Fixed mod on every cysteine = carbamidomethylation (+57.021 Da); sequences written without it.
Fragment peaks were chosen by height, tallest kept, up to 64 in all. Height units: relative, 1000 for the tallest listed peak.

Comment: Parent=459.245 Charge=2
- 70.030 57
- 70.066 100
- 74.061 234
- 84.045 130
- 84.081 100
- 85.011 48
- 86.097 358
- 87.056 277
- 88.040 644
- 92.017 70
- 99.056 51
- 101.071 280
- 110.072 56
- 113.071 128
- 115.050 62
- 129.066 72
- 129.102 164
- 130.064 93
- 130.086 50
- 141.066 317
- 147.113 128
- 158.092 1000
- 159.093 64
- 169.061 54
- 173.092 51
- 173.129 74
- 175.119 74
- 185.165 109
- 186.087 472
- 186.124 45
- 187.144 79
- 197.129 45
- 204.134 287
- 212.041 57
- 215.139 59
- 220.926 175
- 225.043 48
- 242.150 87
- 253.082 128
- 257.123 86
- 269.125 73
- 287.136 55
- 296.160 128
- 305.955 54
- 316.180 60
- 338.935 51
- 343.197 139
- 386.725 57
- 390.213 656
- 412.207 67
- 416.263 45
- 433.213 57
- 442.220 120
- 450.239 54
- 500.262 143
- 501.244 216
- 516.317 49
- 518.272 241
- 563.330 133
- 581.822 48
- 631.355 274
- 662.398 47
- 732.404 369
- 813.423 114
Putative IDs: {"NATLQWGK": 0.99}
Formula: C41H64N12O12
Calculated monoisotopic mass: 916.4767 Da
Explained intensity: 65%
Bonds covered: 6 of 7
From protein: Hemolysin (PA0122, Q9I710)
Observed mass: 916.475 Da
Order taken from the database: N1-A2
Peaks accounted for: y1 at 147.113 | y2 at 204.134 | y3 at 390.213 | y4 at 518.272 | y5 at 631.355 | y5 2+ at 316.180 | y6 at 732.404 | b2 at 186.087 | b3 at 287.136 | y1-H2O at 129.102 | y1-NH3 at 130.086 | y2-H2O at 186.124 | y4-H2O at 500.262 | y4-NH3 at 501.244 | b2-NH3 at 169.061 | b3-H2O at 269.125 | a1 at 87.056 | a2 at 158.092 | parent-H2O 2+ at 450.239 | int. AT at 173.092 | int. TL-CO at 187.144 | int. TL-H2O at 197.129 | int. TL at 215.139 | int. LQ at 242.150 | int. TLQ at 343.197 | immonium T at 74.061 | immonium Q-NH3 at 84.045 | immonium K-NH3 at 84.081 | immonium L/I at 86.097 | immonium Q at 101.071 | immonium W at 159.093

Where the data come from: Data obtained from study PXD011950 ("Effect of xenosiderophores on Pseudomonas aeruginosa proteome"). Sample organism: Pseudomonas aeruginosa PAO1. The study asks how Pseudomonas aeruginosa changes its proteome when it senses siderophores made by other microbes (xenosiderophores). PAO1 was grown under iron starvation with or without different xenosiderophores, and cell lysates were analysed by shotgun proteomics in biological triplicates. The sample: strain: PAO1; material: cell lysate; medium: iron-starvation medium. Peptides were produced with trypsin as the protease. Recorded on Q Exactive.